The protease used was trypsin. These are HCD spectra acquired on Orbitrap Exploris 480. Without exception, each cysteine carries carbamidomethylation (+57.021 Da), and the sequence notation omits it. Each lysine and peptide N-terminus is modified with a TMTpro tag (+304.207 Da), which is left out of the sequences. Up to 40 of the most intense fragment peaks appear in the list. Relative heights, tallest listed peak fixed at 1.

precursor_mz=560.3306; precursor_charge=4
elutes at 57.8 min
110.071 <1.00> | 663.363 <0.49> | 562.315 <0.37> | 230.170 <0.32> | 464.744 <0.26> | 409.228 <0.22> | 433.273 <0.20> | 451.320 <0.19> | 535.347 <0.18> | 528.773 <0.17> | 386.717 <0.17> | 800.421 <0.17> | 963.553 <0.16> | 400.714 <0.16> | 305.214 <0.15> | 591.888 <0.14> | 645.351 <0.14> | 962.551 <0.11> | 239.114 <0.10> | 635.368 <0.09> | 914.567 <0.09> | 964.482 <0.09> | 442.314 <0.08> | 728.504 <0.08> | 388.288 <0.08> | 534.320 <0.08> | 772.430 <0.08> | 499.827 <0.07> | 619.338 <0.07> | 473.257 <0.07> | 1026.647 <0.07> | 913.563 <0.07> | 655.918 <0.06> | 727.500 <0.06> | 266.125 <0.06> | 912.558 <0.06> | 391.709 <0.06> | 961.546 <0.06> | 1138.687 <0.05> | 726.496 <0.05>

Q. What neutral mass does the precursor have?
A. Computed: 2237.293 Da. Method: (m/z − 1.00728) × 4.

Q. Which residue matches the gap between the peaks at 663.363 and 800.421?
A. The gap amounts to 137.058; the matching residue is histidine (H) at residue mass 137.059.

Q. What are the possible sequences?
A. QETHQQLADKK
Certainty: 99%
Not ruled out: none in contention

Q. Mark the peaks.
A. 110.071 [imm H]; 239.114 [int. TH]; 266.125 [int. HQ]; 305.214 [cleaved tag]; 391.709 [b4-H2O(2+)]; 400.714 [b4(2+)]; 433.273 [b1]; 442.314 [y2(2+)]; 451.320 [y1]; 464.744 [b5(2+)]; 499.827 [y3(2+)]; 528.773 [b6(2+)]; 534.320 [a2]; 535.347 [y4(2+)]; 562.315 [b2]; 591.888 [y5(2+)]; 635.368 [a3]; 645.351 [b3-H2O]; 655.918 [y6(2+)]; 663.363 [b3]; 772.430 [a4]; 800.421 [b4]

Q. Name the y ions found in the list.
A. y1, y2, y3, y4, y5 and y6.

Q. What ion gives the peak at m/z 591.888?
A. The peak at m/z 591.888 is the ion y5(2+), which here means the last 5 residues (LADKK), charge 2+.

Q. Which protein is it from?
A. Small ribosomal subunit protein uS5m (MRPS5, P82675), residues 356 to 366.

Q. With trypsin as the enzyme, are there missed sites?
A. 1, on the C-terminal side of K10.